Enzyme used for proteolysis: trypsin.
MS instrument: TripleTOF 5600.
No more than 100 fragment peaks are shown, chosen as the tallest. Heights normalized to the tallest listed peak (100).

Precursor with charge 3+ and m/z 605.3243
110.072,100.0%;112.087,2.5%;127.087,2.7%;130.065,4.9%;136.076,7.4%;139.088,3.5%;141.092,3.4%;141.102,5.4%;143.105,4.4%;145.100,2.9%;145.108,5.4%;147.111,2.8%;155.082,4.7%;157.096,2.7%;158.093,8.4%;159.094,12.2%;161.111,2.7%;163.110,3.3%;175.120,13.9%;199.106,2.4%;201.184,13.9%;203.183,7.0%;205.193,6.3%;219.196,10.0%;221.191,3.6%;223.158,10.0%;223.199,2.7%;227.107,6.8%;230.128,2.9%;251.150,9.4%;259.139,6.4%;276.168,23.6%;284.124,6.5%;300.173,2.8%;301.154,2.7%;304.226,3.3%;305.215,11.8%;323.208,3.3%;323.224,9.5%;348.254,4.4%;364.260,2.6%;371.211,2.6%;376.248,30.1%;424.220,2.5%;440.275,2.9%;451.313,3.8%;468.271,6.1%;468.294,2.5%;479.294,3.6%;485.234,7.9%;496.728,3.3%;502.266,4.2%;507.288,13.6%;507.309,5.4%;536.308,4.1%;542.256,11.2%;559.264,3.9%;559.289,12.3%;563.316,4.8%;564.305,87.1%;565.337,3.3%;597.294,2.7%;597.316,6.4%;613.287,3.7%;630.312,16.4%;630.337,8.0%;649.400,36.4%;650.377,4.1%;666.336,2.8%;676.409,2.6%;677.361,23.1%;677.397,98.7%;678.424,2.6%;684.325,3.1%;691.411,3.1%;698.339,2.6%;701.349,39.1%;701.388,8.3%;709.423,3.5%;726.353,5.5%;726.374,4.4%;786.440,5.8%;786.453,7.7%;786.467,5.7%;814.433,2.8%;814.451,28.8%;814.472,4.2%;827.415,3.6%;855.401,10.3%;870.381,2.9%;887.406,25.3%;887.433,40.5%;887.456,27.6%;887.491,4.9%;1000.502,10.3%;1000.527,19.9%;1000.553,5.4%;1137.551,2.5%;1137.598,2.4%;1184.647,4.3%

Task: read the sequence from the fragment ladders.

At charge 3+, a precursor m/z of 605.3243 gives a neutral mass of 1812.951 Da.

The y ladder begins at 19.018 (water plus a proton) and is read from the C-terminus:
y1 175.120: +156.102 = R
y2 276.168: +101.048 = T
y4 502.266: +226.098 = a gap (could be E + P, in either order)
y5 559.289: +57.023 = G
y6 630.312: +71.023 = A
y7 701.349: +71.037 = A
y8 887.433: +186.084 = W
y9 1000.527: +113.094 = L/I
y10 1137.598: +137.071 = H
Subtract the last y ion from the whole peptide (MH+): 676.36 = a mass that would fit W + W, after taking off the terminal +304.21

Beginning at a proton (1.007), read the b ions from the N-terminus:
b1 376.248: +375.241 = A with the terminal +304.21
b2 507.288: +131.040 = M
b3 564.305: +57.017 = G
b4 677.397: +113.092 = L/I
b5 814.451: +137.054 = H
b? 1184.647: +370.196 = residues left unassigned

The steps fix [+304.2054]-AMGLHLWAAG[226.098]TR, where a mass stands for residues that they leave open. Each L may be isoleucine.

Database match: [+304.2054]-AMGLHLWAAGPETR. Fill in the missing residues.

The gap of 226.098 is PE, calculated 226.095.
Whole peptide: calculated 1812.961 Da, measured 1812.951.

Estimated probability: 0.99
Peak labels:
* 110.07 = Imm-H
* 112.09 = Imm-R-NH3
* 127.09 = int GP-CO
* 155.08 = int GP
* 158.09 = y1-NH3
* 159.09 = Imm-W
* 175.12 = y1
* 251.15 = int LH
* 259.14 = y2-NH3
* 276.17 = y2
* 284.12 = int GPE
* 348.25 = a1
* 376.25 = b1
* 479.29 = a2
* 485.23 = y4-NH3
* 502.27 = y4
* 507.29 = b2
* 536.31 = a3
* 542.26 = y5-NH3
* 559.29 = y5
* 564.31 = b3
* 613.29 = y6-NH3
* 630.31 = y6
* 649.40 = a4
* 677.40 = b4
* 684.33 = y7-NH3
* 701.35 = y7
* 786.45 = a5
* 814.45 = b5
* 887.43 = y8
* 1000.53 = y9
* 1137.60 = y10
* 1184.65 = b8